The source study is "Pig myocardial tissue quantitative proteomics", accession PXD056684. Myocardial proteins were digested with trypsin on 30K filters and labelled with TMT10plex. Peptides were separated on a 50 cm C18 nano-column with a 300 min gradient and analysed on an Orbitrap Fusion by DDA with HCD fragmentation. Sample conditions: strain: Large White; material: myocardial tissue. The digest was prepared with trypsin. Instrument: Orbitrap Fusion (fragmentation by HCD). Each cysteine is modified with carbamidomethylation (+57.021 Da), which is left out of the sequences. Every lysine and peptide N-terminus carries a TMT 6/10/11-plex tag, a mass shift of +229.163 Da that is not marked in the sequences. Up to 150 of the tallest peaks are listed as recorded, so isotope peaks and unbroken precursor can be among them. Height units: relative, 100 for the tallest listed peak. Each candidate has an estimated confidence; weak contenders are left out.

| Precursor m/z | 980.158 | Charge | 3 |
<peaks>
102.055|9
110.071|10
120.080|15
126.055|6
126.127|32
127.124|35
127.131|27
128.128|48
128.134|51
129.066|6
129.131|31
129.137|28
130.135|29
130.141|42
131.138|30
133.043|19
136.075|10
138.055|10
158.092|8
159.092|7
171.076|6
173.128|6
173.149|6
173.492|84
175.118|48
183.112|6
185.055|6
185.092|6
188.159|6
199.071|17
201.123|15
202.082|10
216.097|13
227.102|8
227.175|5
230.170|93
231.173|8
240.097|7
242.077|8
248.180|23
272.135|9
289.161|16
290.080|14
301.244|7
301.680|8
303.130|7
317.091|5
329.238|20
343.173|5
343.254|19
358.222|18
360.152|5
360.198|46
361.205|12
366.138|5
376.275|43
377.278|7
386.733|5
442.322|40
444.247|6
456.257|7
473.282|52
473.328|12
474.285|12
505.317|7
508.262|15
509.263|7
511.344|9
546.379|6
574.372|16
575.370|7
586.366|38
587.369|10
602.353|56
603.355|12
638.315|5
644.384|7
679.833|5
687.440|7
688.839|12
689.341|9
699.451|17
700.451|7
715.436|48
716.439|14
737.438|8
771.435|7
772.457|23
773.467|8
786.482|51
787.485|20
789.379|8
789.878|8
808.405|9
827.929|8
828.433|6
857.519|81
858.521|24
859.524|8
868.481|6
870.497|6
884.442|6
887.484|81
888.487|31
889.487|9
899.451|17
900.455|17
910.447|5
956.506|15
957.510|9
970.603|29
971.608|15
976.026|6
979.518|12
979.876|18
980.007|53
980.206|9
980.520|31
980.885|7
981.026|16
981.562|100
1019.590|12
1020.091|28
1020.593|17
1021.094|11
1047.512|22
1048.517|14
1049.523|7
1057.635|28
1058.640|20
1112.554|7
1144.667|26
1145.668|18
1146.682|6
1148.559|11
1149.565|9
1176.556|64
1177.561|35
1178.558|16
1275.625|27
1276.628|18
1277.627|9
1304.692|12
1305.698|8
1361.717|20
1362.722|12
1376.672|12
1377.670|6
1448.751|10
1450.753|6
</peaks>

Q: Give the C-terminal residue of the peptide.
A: Arginine (R)

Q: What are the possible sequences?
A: VLCLGDCEVTNSGCSSLASLLLANR
Estimated probability: 99%
Other contenders: -

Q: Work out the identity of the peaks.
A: 102.055 imm. E, 126.127 reporter, 127.124 reporter, 127.131 reporter, 128.128 reporter, 128.134 reporter, 129.131 reporter, 129.137 reporter, 130.135 reporter, 130.141 reporter, 131.138 reporter, 133.043 imm. C(cam), 158.092 y1-NH3, 173.128 internal-VT-CO, 175.118 y1, 183.112 internal-VT-H2O, 201.123 internal-VT, 202.082 internal-NS, 216.097 internal-TN, 227.175 internal-LL, 230.170 whole tag, 231.173 whole tag isotope, 272.135 y2-NH3, 289.161 y2, 290.080 internal-CE, 301.244 a1, 303.130 internal-TNS, 329.238 b1, 343.173 y3-NH3, 360.152 internal-TNSG, 360.198 y3, 361.205 y3 isotope, 442.322 b2, 456.257 y4-NH3, 473.282 y4, 474.285 y4 isotope, 586.366 y5, 587.369 y5 isotope, 602.353 b3, 603.355 b3 isotope, 687.440 a4, 699.451 y6, 700.451 y6 isotope, 715.436 b4, 716.439 b4 isotope, 772.457 b5, 773.467 b5 isotope, 786.482 y7, 787.485 y7 isotope, 857.519 y8, 858.521 y8 isotope, 859.524 y8 2nd isotope, 887.484 b6, 888.487 b6 isotope, 889.487 b6 2nd isotope, 970.603 y9, 971.608 y9 isotope, 1047.512 b7, 1048.517 b7 isotope, 1049.523 b7 2nd isotope, 1057.635 y10, 1058.640 y10 isotope, 1144.667 y11, 1145.668 y11 isotope, 1148.559 a8, 1149.565 a8 isotope, 1176.556 b8, 1177.561 b8 isotope, 1178.558 b8 2nd isotope, 1275.625 b9, 1276.628 b9 isotope, 1277.627 b9 2nd isotope, 1304.692 y12, 1305.698 y12 isotope, 1361.717 y13, 1362.722 y13 isotope, 1376.672 b10, 1377.670 b10 isotope, 1448.751 y14

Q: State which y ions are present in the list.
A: y1, y2, y3, y4, y5, y6, y7, y8, y9, y10, y11, y12, y13 and y14.

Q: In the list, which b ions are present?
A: b1, b2, b3, b4, b5, b6, b7, b8, b9 and b10.

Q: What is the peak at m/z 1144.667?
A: m/z 1144.667: y11, the last 11 residues (SSLASLLLANR), charge 1+.